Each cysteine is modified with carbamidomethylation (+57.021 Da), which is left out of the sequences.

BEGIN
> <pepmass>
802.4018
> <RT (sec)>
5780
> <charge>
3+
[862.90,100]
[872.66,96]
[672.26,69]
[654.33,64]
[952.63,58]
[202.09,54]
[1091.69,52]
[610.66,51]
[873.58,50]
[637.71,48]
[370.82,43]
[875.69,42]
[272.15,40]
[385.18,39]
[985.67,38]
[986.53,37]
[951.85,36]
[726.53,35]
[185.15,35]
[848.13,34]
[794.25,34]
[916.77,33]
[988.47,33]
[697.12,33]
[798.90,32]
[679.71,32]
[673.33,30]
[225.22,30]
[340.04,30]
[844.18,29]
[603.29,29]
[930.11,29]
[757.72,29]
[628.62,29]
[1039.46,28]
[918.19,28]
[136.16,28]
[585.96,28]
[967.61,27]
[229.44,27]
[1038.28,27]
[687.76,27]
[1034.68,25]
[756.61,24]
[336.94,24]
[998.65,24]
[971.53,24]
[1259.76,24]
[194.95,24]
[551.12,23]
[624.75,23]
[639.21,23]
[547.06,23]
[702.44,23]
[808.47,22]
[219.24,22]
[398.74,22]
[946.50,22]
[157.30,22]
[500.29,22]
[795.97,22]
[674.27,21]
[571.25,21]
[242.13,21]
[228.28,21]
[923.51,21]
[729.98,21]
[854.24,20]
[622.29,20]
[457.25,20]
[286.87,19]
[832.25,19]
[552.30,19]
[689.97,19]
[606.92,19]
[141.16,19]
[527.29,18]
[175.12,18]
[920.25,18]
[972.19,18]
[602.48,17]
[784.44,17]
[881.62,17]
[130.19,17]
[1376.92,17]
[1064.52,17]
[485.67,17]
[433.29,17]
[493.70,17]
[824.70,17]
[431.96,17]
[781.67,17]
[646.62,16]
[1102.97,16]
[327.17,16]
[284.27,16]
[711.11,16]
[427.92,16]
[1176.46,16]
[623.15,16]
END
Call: SNETATFDRVADIIAETADIPR
Confidence in the match: 0.99
Mods: none; Theoretical neutral mass: 2404.1870 Da; Protein match: Acyl carrier protein (acpXL, A0A1S1P5J8); Protein positions: 2-23; Organism: Methylorubrum extorquens; Observed mass: 2404.184 Da
Identified fragments: 872.66 (y_8); 672.26 (y_6); 654.33 (b_12++); 202.09 (b_2); 873.58 (y_8 iso1); 272.15 (y_2); 385.18 (y_3); 985.67 (y_9); 951.85 (y_17++); 673.33 (y_6 iso1); 918.19 (b_17++); 967.61 (y_9-H2O); 1038.28 (y_19++); 500.29 (y_4); 571.25 (y_5); 175.12 (y_1); 711.11 (b_13++)

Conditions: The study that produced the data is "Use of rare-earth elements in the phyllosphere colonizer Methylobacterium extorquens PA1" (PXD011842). Sampled organism(s): Methylorubrum extorquens PA1. Sample conditions: strain: PA1; material: bacterial cells. enzyme=trypsin. Which instrument and fragmentation? Orbitrap Fusion and HCD. The fragment scans are low resolution (about ±0.5 m/z).